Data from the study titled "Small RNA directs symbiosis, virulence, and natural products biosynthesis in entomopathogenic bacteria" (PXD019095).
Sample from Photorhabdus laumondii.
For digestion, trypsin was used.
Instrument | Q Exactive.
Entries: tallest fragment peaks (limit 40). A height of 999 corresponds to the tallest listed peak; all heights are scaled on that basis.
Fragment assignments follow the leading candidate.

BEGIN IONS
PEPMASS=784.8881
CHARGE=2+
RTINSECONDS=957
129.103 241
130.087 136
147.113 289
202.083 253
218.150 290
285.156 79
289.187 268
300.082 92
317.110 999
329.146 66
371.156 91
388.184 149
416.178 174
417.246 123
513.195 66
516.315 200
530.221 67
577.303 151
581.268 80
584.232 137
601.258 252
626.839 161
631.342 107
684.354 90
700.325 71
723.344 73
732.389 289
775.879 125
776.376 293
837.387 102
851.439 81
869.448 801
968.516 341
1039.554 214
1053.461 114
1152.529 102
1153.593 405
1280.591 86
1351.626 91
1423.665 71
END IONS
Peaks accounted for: {"y1": 147.113, "y2": 218.150, "y3": 289.187, "y4": 417.246, "y5": 516.315, "y6": 631.342, "y7": 732.389, "y8": 869.448, "y9": 968.516, "y10": 1039.554, "y11": 1153.593, "y11++": 577.303, "y12++": 626.839, "y13++": 684.354, "b2": 202.083, "b3": 317.110, "b4": 416.178, "b5": 530.221, "b6": 601.258, "b7": 700.325, "b8": 837.387, "b10": 1053.461, "b11": 1152.529, "b12": 1280.591, "b13": 1351.626, "y1-H2O": 129.103, "y1-NH3": 130.087, "y8-H2O": 851.439, "b3-NH3": 300.082, "b5-NH3": 513.195, "b6-NH3": 584.232, "a4": 388.184, "parent-H2O++": 775.879, "parent-NH3++": 776.376, "int VNA": 285.156, "int NDV": 329.146}
Leading candidate: SNDVNAVHTDVQAAK, 99%
Modified residues: none
Formula: C64H105N21O25
Cleavages seen: 13 of 14
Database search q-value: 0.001
Source protein: Major outer membrane lipoprotein Lpp (lpp, Q7N3U8)
Protein positions: 45-59
Species: Photorhabdus laumondii
Neutral mass: 1567.762 Da
Termini: one end was not made by the enzyme
Order taken from the database: S1-N2